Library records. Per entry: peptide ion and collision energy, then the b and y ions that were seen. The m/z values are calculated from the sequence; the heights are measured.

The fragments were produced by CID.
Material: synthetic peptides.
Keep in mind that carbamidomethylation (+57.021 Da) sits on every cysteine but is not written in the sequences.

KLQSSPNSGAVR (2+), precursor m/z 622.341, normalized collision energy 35
1115.58   388 y11
1069.56   129 b11
1002.50   599 y10
970.50   71 b10
874.44   999 y9
842.44   24 b8
787.41   423 y8
755.40   35 b7
700.37   670 y7
641.36   24 b6
603.32   82 y6
558.29   165 y11++
544.31   235 b5
535.29   71 b11++
501.75   59 y10++
489.28   59 y5
485.75   24 b10++
457.28   59 b4
450.23   24 b9++
402.25   94 y4
394.21   35 y8++
370.24   59 b3
350.69   47 y7++
345.22   35 y3
274.19   24 y2
242.19   118 b2

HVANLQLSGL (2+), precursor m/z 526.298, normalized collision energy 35
920.49   300 b9
863.47   480 b8
776.44   759 b7
744.43   30 y7
663.36   470 b6
630.38   50 y6
535.30   90 b5
517.30   999 y5
460.75   280 b9++
432.24   440 b8++
422.21   60 b4
389.24   699 y4
332.18   20 b6++
308.17   20 b3
276.16   380 y3
189.12   180 y2

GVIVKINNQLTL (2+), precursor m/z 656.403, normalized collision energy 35
1180.70   10 b11
1155.71   10 y10
1079.66   519 b10
1042.63   110 y9
966.57   240 b9
943.56   230 y8
838.51   210 b8
815.46   150 y7
724.47   250 b7
702.38   120 y6
627.89   120 y11++
610.43   180 b6
590.86   999 b11++
588.34   160 y5
578.36   220 y10++
540.33   250 b10++
521.82   30 y9++
497.34   70 b5
483.79   130 b9++
474.29   120 y4
369.25   150 b4
346.23   50 y3
270.18   100 b3
233.15   150 y2

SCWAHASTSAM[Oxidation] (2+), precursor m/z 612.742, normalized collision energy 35
1059.43   999 b10
988.39   350 b9
977.41   380 y9
901.36   480 b8
800.31   400 b7
791.34   180 y8
720.30   140 y7
713.28   280 b6
642.25   140 b5
583.24   170 y6
569.23   160 y10++
530.22   190 b10++
512.20   290 y5
505.19   140 b4
494.70   30 b9++
489.21   50 y9++
451.18   10 b8++
434.15   70 b3
425.17   240 y4
400.66   30 b7++
396.17   30 y8++
360.65   20 y7++
357.14   130 b6++
324.12   220 y3
248.07   100 b2
237.09   240 y2

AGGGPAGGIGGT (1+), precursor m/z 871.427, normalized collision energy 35
800.39   60 y11
752.37   529 b11
743.37   360 y10
695.35   230 b10
686.35   230 y9
638.33   999 b9
629.33   340 y8
525.24   170 b8
468.22   80 b7
461.24   100 y6
411.20   90 b6
340.16   20 b5